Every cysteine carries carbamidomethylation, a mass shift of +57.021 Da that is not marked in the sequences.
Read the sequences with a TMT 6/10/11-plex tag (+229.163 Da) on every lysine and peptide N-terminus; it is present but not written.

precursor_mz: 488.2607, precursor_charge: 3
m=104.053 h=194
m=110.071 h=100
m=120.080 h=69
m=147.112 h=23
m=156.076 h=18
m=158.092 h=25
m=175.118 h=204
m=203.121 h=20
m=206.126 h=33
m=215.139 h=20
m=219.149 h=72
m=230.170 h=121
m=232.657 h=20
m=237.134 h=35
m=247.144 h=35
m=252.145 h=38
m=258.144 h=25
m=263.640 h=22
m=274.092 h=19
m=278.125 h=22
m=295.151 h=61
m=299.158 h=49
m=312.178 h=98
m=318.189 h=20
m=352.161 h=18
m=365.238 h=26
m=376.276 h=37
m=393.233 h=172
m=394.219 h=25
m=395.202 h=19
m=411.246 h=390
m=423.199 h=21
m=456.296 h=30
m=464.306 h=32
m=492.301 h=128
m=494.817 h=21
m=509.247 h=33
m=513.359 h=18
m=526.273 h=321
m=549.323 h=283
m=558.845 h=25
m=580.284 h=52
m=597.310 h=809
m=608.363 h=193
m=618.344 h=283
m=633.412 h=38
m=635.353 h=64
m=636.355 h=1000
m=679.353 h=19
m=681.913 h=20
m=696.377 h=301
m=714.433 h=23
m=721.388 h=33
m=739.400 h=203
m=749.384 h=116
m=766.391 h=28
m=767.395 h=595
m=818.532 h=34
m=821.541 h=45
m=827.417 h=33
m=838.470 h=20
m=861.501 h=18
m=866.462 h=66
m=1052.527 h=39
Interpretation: YVGSMVADVHR (99%)
Mods: only the fixed ones
Elemental formula: C61[13C]4H104N17[15N]O18S
Theoretical neutral mass: 1461.7601 Da
Matched intensity: 88%
Observed mass: 1461.760 Da
Peak labels:
ion	m/z
y1	175.118
y2	312.178
y3	411.246
y3^2	206.126
y4	526.273
y4^2	263.640
y5	597.310
y5^2	299.158
y6	696.377
y7	827.417
b1	393.233
b2	492.301
b3	549.323
b4	636.355
b5	767.395
b6	866.462
b8	1052.527
y1-NH3	158.092
y2-NH3	295.151
y3-NH3	394.219
y4-NH3	509.247
y5-NH3	580.284
y6-NH3	679.353
b4-H2O	618.344
b5-H2O	749.384
a1	365.238
a2	464.306
a4	608.363
a5	739.400
a6	838.470
int. VH	237.134
int. DVH	352.161
int. ADVH	423.199
imm(M)	104.053
imm(H)	110.071
tag ion	230.170

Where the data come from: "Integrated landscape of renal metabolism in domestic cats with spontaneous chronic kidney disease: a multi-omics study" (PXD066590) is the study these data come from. The sample was obtained from Felis catus. The sample: material: kidney medulla. The enzyme used for digestion was trypsin. The experiment used Orbitrap Fusion Lumos as its mass spectrometer.